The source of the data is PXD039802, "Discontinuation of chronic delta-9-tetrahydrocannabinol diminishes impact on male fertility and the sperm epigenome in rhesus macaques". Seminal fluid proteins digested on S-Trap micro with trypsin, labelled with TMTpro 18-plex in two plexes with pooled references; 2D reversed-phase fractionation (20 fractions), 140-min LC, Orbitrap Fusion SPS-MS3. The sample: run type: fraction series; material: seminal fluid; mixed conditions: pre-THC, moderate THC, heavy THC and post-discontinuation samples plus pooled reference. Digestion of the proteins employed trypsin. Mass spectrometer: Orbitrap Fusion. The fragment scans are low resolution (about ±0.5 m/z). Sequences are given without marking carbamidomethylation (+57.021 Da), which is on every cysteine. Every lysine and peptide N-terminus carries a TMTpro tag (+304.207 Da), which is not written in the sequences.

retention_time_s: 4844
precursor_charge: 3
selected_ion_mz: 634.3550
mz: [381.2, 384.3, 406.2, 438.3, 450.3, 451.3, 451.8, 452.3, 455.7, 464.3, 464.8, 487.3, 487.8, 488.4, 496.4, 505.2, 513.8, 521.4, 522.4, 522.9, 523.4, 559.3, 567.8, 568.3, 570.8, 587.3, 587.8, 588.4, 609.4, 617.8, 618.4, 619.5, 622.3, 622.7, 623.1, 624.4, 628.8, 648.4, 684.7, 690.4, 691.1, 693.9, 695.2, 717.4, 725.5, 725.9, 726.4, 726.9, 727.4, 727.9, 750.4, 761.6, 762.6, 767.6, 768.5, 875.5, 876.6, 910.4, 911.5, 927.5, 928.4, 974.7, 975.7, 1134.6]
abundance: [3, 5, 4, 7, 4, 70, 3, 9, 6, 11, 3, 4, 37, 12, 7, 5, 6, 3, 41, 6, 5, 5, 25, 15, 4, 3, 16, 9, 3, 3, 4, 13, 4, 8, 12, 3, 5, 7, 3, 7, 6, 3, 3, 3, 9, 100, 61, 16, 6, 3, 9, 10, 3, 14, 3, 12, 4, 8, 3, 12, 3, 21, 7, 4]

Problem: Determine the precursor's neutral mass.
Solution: 1900.043 Da, from (m/z − 1.00728) × 3.

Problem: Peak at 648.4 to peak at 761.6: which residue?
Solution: Peak-to-peak difference 113.2; matches leucine or isoleucine (L/I), residue mass 113.1.

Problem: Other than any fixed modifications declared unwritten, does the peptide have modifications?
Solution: Negative.

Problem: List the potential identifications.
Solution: TELLNVCMNAK
Estimated confidence: secure, 99%

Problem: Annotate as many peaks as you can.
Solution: y1 (451.3), y2 (522.4), y4 (767.6), y4++ (384.3), y5 (927.5), y5++ (464.3), y7++ (570.8), b3 (648.4), b4 (761.6), b5 (875.5), b5++ (438.3), b6 (974.7), b6++ (487.8), b7 (1134.6), b7++ (567.8), b9++ (690.4), b10++ (725.9), y4-NH3 (750.4), b4 13C (762.6), y4 13C (768.5), b5 13C (876.6), y5 13C (928.4), b6 13C (975.7)

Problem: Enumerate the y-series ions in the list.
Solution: y1, y2, y4, y5 and y7.

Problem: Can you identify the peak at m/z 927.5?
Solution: m/z 927.5 is assigned as y5, that is, the last 5 residues (CMNAK), charge 1+.

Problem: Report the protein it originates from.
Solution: Folate receptor alpha (FOLR1, F7BP60), residues 31 to 41.

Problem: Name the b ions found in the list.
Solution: b3, b4, b5, b6, b7, b9 and b10.